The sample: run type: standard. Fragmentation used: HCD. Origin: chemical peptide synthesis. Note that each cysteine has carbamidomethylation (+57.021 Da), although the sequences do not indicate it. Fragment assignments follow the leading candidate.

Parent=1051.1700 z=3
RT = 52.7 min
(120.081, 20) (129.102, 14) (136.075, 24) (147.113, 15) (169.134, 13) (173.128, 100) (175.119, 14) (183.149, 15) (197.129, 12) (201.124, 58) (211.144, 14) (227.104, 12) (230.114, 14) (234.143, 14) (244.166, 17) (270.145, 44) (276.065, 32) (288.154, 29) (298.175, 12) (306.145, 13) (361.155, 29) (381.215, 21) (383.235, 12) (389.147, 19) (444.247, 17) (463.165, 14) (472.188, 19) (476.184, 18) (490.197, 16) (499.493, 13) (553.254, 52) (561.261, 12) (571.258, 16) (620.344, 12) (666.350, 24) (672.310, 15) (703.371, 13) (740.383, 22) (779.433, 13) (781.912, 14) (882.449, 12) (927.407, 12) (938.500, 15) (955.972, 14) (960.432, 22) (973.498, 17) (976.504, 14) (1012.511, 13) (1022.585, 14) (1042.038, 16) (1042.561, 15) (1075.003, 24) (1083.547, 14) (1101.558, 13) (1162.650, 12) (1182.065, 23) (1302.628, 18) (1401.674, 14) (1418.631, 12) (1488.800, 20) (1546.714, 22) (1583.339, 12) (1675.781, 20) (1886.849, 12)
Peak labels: 147.11 -> y1; 234.14 -> y2; 381.22 -> y3; 553.25 -> y5; 666.35 -> y6; 779.43 -> y7; 973.50 -> y9; 1101.56 -> y10; 1302.63 -> y12; 1546.71 -> y14; 1675.78 -> y15; 960.43 -> y17^2; 1075.00 -> y19^2; 1182.07 -> y21^2; 201.12 -> b2; 288.15 -> b3; 561.26 -> b5; 129.10 -> y1-H2O; 1083.55 -> y10-H2O; 270.15 -> b3-H2O; 383.24 -> b4-H2O; 173.13 -> a2; 230.11 -> internal TQ; 276.07 -> internal CD; 361.16 -> internal SLC; 389.15 -> internal LCD; 444.25 -> internal TITQ; 476.18 -> internal SLCD; 490.20 -> internal CDIT; 120.08 -> F immonium
Best match: TVSLCDITITQMLEEDSNQGHLIGDFSK (very high)
Precursor mass error: +1.0 ppm
Bonds covered: 17 of 27
Precursor neutral mass: 3150.488 Da
Stretches of unproven order: T1-V2, L4-C5, D6-I7, T8-I9, T10-Q11, M12-L13, E15-D16, S17-N18, G20-H21, G24-D25